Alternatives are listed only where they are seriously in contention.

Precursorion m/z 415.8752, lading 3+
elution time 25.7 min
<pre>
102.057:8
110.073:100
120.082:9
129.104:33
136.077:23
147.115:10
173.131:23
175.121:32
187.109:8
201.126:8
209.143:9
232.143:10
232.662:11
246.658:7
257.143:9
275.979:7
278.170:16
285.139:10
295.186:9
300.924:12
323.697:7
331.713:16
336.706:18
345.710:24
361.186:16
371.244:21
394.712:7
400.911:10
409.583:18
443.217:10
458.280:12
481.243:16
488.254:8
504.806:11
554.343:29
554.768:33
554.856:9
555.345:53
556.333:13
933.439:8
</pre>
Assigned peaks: 102.057 -> immonium E, 110.073 -> immonium H, 120.082 -> immonium F, 175.121 -> y1, 232.143 -> y2, 257.143 -> a2, 285.139 -> b2, 361.186 -> y3, 443.217 -> b7(2+), 481.243 -> y8(2+), 554.768 -> y9(2+)
Putative peptide: HFEVTRN[+0.9840]EGR
Chance of being right: 0.98
Not ruled out: n/a
Monoisotopic mass: 1244.5898 Da
Precursor error: +11.2 ppm
Matched intensity: 37%
Backbone bonds with an ion: 5 of 9
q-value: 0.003
Order taken from the database: E3-N7

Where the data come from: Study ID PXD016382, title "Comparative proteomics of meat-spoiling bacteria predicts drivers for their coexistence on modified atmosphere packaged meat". The sample: material: bacterial cells; medium: meat simulation medium; time: exponential growth phase. Cleaved with trypsin. Instrument: Q Exactive HF-X; fragmentation: HCD.